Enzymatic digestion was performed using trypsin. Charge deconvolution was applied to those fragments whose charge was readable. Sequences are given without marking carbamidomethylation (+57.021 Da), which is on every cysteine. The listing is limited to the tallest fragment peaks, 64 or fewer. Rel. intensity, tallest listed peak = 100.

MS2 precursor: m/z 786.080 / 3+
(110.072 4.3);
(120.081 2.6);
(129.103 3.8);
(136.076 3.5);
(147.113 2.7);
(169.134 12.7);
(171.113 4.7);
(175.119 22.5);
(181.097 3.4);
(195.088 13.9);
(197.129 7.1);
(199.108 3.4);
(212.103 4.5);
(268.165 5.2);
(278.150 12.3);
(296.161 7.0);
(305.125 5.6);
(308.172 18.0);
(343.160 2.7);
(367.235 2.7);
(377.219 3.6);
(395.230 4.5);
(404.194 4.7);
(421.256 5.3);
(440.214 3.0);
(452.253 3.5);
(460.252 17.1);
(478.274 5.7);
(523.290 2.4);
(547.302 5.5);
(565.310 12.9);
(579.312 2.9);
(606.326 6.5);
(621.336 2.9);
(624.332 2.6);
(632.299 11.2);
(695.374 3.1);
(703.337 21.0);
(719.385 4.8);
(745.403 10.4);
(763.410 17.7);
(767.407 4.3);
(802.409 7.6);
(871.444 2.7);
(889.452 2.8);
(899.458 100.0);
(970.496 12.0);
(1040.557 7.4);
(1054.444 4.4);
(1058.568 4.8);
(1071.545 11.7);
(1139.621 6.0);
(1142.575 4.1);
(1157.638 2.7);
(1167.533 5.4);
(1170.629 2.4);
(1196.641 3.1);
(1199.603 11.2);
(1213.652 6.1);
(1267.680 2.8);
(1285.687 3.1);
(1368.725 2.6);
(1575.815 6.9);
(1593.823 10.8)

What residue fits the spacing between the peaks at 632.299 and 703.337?
gap=71.038; residue=alanine (A); residue mass=71.037

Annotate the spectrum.
175.12,y1
181.10,y3^2+
460.25,y4
632.30,y6
703.34,y7
802.41,y8
899.46,y9
970.50,y10
1071.55,y11
1142.58,y12
1199.60,y13
1593.82,y17
195.09,b2
308.17,b3
421.26,b4
478.27,b5
565.31,b6
763.41,b8
1058.57,b11
1157.64,b12
1285.69,b14
1575.82,y17-H2O
547.30,b6-H2O
745.40,b8-H2O
1040.56,b11-H2O
1139.62,b12-H2O
1196.64,b13-H2O
1267.68,b14-H2O
1368.73,b15-H2O
169.13,internal PV-CO
171.11,internal LG
197.13,internal PV
199.11,internal PT
268.17,internal APV
278.15,internal PTP-H2O
296.16,internal PTP
343.16,internal GSPT
395.23,internal PPTV
440.21,internal PVAGD
452.25,internal PPTVG
523.29,internal PPTVGA
110.07,imm. H

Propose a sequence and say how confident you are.
GHLLGSPTPPTVGATAPVAGDVADR
Posterior probability: 0.99
Other candidates: none close